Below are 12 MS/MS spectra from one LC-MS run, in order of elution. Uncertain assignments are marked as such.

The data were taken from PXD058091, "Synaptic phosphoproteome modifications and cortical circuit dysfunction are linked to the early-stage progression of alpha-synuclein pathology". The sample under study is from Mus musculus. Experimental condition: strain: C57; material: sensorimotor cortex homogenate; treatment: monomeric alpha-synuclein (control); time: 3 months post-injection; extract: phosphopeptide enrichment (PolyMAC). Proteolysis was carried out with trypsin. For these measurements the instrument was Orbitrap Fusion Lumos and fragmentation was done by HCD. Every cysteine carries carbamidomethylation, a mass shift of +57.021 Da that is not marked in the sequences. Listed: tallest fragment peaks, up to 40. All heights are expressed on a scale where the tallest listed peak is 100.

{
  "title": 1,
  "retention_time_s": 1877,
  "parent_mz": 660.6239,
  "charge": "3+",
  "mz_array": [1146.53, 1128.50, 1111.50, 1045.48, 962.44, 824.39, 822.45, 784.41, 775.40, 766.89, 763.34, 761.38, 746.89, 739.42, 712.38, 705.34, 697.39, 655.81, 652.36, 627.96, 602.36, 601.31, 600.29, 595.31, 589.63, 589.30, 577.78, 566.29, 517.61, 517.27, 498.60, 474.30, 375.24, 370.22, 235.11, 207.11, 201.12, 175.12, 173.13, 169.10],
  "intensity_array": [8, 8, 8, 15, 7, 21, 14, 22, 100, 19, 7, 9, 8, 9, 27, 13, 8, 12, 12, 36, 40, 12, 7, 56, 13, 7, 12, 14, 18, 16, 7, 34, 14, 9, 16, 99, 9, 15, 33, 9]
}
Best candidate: SFGS[Phospho]PNRAYT[Phospho]HQVVTR
Match probability: 95%
What each peak is: 173.13 internal VT-CO, 175.12 y1, 201.12 internal VT, 207.11 a2, 235.11 b2, 370.22 y6++, 375.24 y3, 474.30 y4, 577.78 y9++, 602.36 y5, 627.96 precursor-H3PO4+++, 712.38 y12-H3PO4++, 739.42 y6, 761.38 y12++, 822.45 y7-H3PO4, 824.39 y14-H3PO4++

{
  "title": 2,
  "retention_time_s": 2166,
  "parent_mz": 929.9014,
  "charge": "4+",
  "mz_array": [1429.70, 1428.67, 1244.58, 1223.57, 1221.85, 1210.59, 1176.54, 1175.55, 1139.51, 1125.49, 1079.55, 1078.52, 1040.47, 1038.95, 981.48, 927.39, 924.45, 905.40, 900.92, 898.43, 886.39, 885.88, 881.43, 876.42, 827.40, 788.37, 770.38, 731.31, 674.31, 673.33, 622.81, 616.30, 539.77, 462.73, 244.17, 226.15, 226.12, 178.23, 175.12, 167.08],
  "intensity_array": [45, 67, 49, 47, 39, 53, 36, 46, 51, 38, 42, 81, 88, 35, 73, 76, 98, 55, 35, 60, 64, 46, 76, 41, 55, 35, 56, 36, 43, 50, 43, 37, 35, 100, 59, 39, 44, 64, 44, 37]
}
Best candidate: RDSDMAS[Phospho]HIQQPGGHGNPGPAPSPS[Phospho]PGPGPGPGASER
Match probability: 55%
Lower-ranked matches: RDS[Phospho]DMASHIQQPGGHGNPGPAPSPS[Phospho]PGPGPGPGASER, 15%; RDSDMAS[Phospho]HIQQPGGHGNPGPAPS[Phospho]PSPGPGPGPGASER, 10%
The fragments leave the site open.
What each peak is, assuming the first: 175.12 y1, 226.12 internal QP, 462.73 y10++, 539.77 y12++, 616.30 y6, 622.81 y14-H3PO4++, 673.33 y7, 770.38 y8, 827.40 y9, 885.88 b17-H3PO4++, 905.40 precursor-H3PO4++++, 924.45 y10, 981.48 y11, 1078.52 y12, 1244.58 y14-H3PO4, 1428.67 y16-H3PO4

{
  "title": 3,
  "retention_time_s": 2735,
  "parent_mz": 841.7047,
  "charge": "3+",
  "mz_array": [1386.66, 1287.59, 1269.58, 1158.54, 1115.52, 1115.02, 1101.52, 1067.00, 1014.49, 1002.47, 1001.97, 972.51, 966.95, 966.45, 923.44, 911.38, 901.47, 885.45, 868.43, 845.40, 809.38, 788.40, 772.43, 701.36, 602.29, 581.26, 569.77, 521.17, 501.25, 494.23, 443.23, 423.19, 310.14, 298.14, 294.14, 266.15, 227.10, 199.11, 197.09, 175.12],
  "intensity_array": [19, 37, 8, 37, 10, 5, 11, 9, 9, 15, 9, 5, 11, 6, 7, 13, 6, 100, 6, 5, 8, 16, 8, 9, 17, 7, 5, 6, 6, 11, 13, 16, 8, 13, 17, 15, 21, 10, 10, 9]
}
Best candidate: [Acetyl]-AT[Phospho]PEASGSGEKVEGSEPSVTYYR
Match probability: 99%
What each peak is: 175.12 y1, 197.09 b2-H3PO4, 199.11 internal PE-CO, 227.10 internal PE, 294.14 b3-H3PO4, 298.14 internal PEA, 423.19 b4-H3PO4, 443.23 y7++, 494.23 b5-H3PO4, 501.25 y3, 521.17 b4, 569.77 b12-H3PO4++, 581.26 b6-H3PO4, 602.29 y4, 701.36 y5, 788.40 y6, 885.45 y7, 911.38 b10-H3PO4, 966.45 y18++, 966.95 y18++ iso1, 1001.97 y19++, 1002.47 y19++ iso1, 1014.49 y8, 1101.52 y9, 1115.02 y21++, 1115.52 y21++ iso1, 1158.54 y10, 1269.58 y11-H2O, 1287.59 y11, 1386.66 y12

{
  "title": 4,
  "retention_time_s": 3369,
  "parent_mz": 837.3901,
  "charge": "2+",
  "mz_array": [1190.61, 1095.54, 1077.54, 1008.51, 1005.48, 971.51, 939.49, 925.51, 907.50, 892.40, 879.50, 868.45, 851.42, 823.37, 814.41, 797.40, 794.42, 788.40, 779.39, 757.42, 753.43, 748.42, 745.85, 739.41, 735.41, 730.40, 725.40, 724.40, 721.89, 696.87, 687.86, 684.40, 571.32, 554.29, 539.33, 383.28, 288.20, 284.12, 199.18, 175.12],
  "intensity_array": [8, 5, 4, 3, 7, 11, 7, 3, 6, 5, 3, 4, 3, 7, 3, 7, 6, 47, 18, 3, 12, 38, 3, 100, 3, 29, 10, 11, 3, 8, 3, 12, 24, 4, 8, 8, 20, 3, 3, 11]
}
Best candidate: LLRSS[Phospho]ADS[Phospho]LPGELR
Match probability: 60%
Lower-ranked matches: LLRS[Phospho]SADS[Phospho]LPGELR, 40%
The fragments leave the site open.
What each peak is, assuming the first: 175.12 y1, 199.18 a2, 284.12 internal PGE, 288.20 y2, 383.28 b3, 539.33 b5-H3PO4, 554.29 y5-NH3, 571.32 y5, 684.40 y6, 725.40 b7-H3PO4, 753.43 y7-H3PO4, 788.40 precursor-H3PO4++, 823.37 b7, 868.45 y8-H3PO4, 892.40 b8-H3PO4, 939.49 y9-H3PO4, 1005.48 b9-H3PO4

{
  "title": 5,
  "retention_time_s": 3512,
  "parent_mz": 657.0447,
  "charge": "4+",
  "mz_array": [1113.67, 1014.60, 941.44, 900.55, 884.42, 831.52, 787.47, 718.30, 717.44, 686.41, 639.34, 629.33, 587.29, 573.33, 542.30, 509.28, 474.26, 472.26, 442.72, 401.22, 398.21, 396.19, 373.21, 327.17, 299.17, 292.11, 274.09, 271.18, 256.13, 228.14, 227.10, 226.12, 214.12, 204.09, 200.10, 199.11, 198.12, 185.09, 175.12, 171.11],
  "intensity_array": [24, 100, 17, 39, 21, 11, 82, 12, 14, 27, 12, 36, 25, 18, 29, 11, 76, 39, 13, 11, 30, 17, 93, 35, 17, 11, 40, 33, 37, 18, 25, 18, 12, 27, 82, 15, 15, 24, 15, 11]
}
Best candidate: [Acetyl]-AAAAAVGPGLGSGPGDS[Phospho]PEGPEADAPER
Match probability: 70%
Lower-ranked matches: [Acetyl]-AAAAAVGPGLGS[Phospho]GPGDSPEGPEADAPER, 20%
The fragments leave the site open.
What each peak is, assuming the first: 175.12 y1, 185.09 b2, 228.14 a3, 256.13 b3, 327.17 b4, 398.21 b5, 401.22 y3, 442.72 y8++, 472.26 y4, 587.29 y5, 884.42 y8, 941.44 y9
Looks chimeric with: GAAVNLTLVTPEK/2 at m/z 656.88, with 200.10 b3, 299.17 b4, 373.21 y3, 474.26 y4, 573.33 y5, 686.41 y6, 787.47 y7, 900.55 y8, 1014.60 y9, 1113.67 y10

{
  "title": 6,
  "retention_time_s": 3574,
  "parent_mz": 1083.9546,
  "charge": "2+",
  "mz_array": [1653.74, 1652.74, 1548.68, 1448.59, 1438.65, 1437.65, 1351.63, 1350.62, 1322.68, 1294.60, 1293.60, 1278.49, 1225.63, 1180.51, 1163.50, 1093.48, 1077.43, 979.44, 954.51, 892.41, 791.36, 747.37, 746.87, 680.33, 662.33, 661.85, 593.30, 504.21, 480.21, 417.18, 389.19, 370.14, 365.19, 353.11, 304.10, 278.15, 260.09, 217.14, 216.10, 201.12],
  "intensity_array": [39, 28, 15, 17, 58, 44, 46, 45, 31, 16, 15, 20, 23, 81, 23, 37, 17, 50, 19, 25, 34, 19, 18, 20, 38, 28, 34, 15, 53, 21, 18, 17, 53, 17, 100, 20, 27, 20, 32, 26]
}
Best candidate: GDMISQSGLSNST[Phospho]ESLDSMK
Match probability: 55%
Lower-ranked matches: GDMISQSGLSNSTES[Phospho]LDSMK, 35%; GDMISQSGLSNS[Phospho]TESLDSMK, 5%
The fragments leave the site open.
What each peak is, assuming the first: 201.12 internal IS, 216.10 internal SQ, 278.15 y2, 304.10 b3, 365.19 y3, 389.19 a4, 417.18 b4, 480.21 y4, 504.21 b5, 593.30 y5, 680.33 y6, 791.36 y7-H2O, 892.41 y8-H3PO4, 979.44 y9-H3PO4, 1093.48 y10-H3PO4, 1180.51 y11-H3PO4, 1278.49 y11, 1293.60 y12-H3PO4, 1294.60 y12-H3PO4 iso1, 1350.62 y13-H3PO4, 1351.63 y13-H3PO4 iso1, 1437.65 y14-H3PO4, 1438.65 y14-H3PO4 iso1, 1448.59 y13, 1652.74 y16-H3PO4, 1653.74 y16-H3PO4 iso1

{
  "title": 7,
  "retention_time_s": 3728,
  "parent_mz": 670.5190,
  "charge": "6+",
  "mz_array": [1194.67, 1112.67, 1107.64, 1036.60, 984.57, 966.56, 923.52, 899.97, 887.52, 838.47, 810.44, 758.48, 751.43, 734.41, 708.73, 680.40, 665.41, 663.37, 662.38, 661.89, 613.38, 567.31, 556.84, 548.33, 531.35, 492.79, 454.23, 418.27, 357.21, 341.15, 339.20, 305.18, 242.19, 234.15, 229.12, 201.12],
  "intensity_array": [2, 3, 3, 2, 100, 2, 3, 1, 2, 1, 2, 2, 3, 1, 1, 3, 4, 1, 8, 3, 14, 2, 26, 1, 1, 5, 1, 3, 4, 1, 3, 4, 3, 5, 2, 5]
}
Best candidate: QPPAALIKPASS[Phospho]PPSQSASPVKPPSPGT[Phospho]PALHVPAKPPR
Match probability: 15%
Lower-ranked matches: QPPAALIKPASSPPSQSAS[Phospho]PVKPPSPGT[Phospho]PALHVPAKPPR, 15%; QPPAALIKPASS[Phospho]PPSQSASPVKPPS[Phospho]PGTPALHVPAKPPR, 5%; QPPAALIKPASSPPSQSAS[Phospho]PVKPPS[Phospho]PGTPALHVPAKPPR, 5%
The fragments leave the site open.
What each peak is, assuming the first: 661.89 y13-H3PO4++, 665.41 y6, 899.97 y17++
Looks chimeric with: DLKPENLLLASK/2 at m/z 670.89, with 229.12 b2, 234.15 y2, 305.18 y3, 357.21 b3, 418.27 y4, 531.35 y5, 758.48 y7, 810.44 b7, 887.52 y8, 923.52 b8, 984.57 y9, 1036.60 b9, 1107.64 b10, 1112.67 y10, 1194.67 b11

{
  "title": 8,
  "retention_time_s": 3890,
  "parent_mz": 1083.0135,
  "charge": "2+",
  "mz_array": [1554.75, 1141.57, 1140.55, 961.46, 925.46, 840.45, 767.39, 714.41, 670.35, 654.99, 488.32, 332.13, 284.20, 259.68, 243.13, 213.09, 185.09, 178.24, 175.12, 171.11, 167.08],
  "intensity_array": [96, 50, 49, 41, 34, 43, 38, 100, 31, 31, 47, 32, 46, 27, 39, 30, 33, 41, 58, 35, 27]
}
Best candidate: AVLETPSTQGQDGS[Phospho]PESLIR
Match probability: 90%
What each peak is: 167.08 internal PS-H2O, 171.11 b2, 175.12 y1, 185.09 internal PS, 243.13 internal LE, 284.20 b3, 488.32 y4, 714.41 y6, 840.45 y8-H3PO4

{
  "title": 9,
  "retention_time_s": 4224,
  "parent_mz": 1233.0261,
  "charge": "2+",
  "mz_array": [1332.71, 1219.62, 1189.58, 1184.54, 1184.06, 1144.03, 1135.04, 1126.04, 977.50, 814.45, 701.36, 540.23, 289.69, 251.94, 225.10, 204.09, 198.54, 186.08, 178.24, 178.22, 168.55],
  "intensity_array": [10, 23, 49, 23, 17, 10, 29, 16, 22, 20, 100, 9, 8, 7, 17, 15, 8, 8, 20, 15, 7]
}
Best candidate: HSS[Phospho]ATES[Phospho]ADSIEIYIPEAQTR
Match probability: 20%
Lower-ranked matches: HSS[Phospho]ATESADS[Phospho]IEIYIPEAQTR, 15%; HSSATES[Phospho]ADS[Phospho]IEIYIPEAQTR, 10%; HSS[Phospho]AT[Phospho]ESADSIEIYIPEAQTR, 10%
The fragments leave the site open.
What each peak is, assuming the first: 225.10 b2, 701.36 y6, 814.45 y7, 977.50 y8, 1219.62 y10, 1332.71 y11

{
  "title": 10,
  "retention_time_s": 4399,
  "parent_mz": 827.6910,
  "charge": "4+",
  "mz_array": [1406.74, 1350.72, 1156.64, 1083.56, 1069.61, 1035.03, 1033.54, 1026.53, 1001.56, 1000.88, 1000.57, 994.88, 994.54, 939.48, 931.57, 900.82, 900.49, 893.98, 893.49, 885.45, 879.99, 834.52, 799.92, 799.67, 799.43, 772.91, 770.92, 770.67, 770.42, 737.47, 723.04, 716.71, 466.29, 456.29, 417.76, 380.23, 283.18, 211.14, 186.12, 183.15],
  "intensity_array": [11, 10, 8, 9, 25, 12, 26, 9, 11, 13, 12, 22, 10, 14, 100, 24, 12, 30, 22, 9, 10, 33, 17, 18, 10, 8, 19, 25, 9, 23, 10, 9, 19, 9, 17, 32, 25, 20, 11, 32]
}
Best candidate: LPPGKPGVGDVSRPFSPPIHSSS[Phospho]PPPIAPLAR
Match probability: 30%
Lower-ranked matches: LPPGKPGVGDVSRPFSPPIHS[Phospho]SSPPPIAPLAR, 10%; LPPGKPGVGDVSRPFS[Phospho]PPIHSSSPPPIAPLAR, 10%
The fragments leave the site open.
What each peak is, assuming the first: 183.15 a2, 211.14 b2, 283.18 internal PGK, 380.23 internal PPGK, 417.76 y8++, 456.29 y4, 466.29 y9++, 737.47 y7, 834.52 y8, 893.49 b18++, 900.49 b10-H2O, 931.57 y9

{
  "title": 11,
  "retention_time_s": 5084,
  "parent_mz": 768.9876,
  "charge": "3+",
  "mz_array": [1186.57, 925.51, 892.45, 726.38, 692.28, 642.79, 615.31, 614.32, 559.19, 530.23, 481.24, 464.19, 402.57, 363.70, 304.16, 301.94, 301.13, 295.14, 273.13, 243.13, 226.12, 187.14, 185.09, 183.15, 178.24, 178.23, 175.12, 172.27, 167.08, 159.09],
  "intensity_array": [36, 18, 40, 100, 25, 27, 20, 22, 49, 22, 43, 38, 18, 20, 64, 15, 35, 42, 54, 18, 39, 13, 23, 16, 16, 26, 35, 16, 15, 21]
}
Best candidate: NWYQSMIPQS[Phospho]PS[Phospho]PPLDER
Match probability: 90%
What each peak is: 159.09 immonium W, 175.12 y1, 226.12 internal PQ, 273.13 a2, 301.13 b2, 304.16 y2, 363.70 y6++, 464.19 b3, 530.23 y9-H3PO4++, 642.79 y11-H3PO4++, 726.38 y6, 892.45 y8-H3PO4

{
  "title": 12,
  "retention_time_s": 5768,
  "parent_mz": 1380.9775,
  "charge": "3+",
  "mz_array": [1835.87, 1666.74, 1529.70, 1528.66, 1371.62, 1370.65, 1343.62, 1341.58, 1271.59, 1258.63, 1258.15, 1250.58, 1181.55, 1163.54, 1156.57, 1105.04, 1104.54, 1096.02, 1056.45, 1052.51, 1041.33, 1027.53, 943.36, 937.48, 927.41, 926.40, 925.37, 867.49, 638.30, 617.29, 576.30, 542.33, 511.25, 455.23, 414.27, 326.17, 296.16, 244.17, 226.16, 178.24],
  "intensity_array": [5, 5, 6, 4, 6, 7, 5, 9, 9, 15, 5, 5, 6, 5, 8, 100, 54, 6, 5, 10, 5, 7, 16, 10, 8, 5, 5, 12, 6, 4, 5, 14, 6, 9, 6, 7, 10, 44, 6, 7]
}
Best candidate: ASNS[Phospho]LISGLSQDEEDPPLPPTPMNSLVDECPLDQGLPK
Match probability: 35%
Lower-ranked matches: ASNSLIS[Phospho]GLSQDEEDPPLPPTPMNSLVDECPLDQGLPK, 25%; ASNSLISGLS[Phospho]QDEEDPPLPPTPMNSLVDECPLDQGLPK, 15%; AS[Phospho]NSLISGLSQDEEDPPLPPTPMNSLVDECPLDQGLPK, 15%
The fragments leave the site open.
What each peak is, assuming the first: 226.16 y2-H2O, 244.17 y2, 296.16 internal PPT, 326.17 internal PLD, 414.27 y4, 455.23 b5-H3PO4, 511.25 internal PLDQG, 542.33 y5, 638.30 internal PPTPMN, 867.49 y8, 1027.53 y9, 1096.02 y20-NH3++, 1104.54 y20++, 1105.04 y20++ iso1, 1156.57 y10, 1271.59 y11, 1835.87 b18-H3PO4